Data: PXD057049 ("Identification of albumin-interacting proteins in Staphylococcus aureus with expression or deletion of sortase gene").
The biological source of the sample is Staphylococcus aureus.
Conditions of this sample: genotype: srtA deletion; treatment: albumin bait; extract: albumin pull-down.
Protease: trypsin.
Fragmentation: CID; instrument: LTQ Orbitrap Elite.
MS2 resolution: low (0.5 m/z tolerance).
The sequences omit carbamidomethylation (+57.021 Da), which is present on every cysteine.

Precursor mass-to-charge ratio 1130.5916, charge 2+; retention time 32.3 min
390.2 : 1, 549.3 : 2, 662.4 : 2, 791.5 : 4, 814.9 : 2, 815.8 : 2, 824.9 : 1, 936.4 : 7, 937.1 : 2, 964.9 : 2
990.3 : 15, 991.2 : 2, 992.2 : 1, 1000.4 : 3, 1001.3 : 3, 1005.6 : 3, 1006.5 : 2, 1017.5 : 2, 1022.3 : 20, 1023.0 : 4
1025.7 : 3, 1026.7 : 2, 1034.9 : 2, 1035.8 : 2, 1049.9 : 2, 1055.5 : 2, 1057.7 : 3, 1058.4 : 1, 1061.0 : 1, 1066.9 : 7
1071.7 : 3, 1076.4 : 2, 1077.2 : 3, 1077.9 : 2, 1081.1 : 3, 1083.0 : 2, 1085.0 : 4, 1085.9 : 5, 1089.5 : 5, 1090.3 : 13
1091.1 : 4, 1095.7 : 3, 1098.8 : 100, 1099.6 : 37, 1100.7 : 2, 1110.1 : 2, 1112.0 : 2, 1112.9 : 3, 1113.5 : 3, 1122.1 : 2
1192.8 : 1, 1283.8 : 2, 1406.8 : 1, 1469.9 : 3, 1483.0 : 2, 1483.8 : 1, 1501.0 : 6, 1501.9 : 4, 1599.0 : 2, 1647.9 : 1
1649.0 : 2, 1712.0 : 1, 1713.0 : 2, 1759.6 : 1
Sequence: M(+15.99)IEIEKPRIETIEISEDAK
ID confidence: 0.99
Mods: oxidation on M1
Calculated monoisotopic mass: 2259.1668 Da
Share of listed intensity explained: 45%
Precursor neutral mass: 2259.169 Da
Residues whose order the peaks leave open: M1-K6, P7-E10, T11-I12, S15-D17, A18-K19
Interpreted peaks:
549.3 y5
791.5 y7
1005.6 y9
1006.5 y9 13C
1022.3 b17++
1098.8 a9
1469.9 b12
1483.0 y13-H2O
1501.0 y13
1501.9 y13 13C
1599.0 b13
1712.0 b14
1713.0 b14 13C